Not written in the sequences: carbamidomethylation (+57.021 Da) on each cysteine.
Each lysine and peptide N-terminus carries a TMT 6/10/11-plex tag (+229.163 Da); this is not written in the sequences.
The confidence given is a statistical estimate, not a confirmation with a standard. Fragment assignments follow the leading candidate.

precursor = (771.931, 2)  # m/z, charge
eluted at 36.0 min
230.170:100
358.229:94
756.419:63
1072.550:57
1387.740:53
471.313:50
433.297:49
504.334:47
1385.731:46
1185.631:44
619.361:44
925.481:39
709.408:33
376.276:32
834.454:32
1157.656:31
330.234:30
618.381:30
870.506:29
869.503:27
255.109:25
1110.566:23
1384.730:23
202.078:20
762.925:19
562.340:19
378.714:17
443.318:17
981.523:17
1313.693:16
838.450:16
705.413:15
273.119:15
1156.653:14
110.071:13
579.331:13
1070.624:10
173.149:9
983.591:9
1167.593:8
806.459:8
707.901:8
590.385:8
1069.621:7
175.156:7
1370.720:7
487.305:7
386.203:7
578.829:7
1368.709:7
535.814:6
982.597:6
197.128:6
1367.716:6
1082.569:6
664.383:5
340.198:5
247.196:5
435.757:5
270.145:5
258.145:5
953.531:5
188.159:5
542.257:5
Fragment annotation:
m/z 376.276: y1 +K
m/z 433.297: y2 +G
m/z 562.340: y3 +E
m/z 709.408: y4 +F
m/z 838.450: y5 +E
m/z 925.481: y6 +S
m/z 1072.550: y7 +F
m/z 1185.631: y8 +I
m/z 358.229: b1 +Q
m/z 471.313: b2 +I
m/z 618.381: b3 +F
m/z 705.413: b4 +S
m/z 834.454: b5 +E
m/z 981.523: b6 +F
m/z 1110.566: b7 +E
m/z 1167.593: b8 +G
m/z 330.234: a1
m/z 443.318: a2
m/z 590.385: a3
m/z 806.459: a5
m/z 953.531: a6
m/z 1082.569: a7
m/z 762.925: prec-H2O²⁺
m/z 230.170: cleaved tag
Shortlist: {"QIFSEFEGK": 0.99}
PTMs: only the fixed ones; Chemical formula: C66[13C]8H113N13[15N]2O20; Intensity explained: 54%; Backbone bonds with an ion: 8 of 8; Order not fixed by the main ion series: none

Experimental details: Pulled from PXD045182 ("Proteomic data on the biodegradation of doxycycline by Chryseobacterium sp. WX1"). Sample from Chryseobacterium sp. P567. Conditions of this sample: strain: WX1; material: cells; time: 24 h; medium: doxycycline degradation medium. The peptides come from proteins digested with trypsin. Mass spectrometer Orbitrap Exploris 480, fragmentation HCD.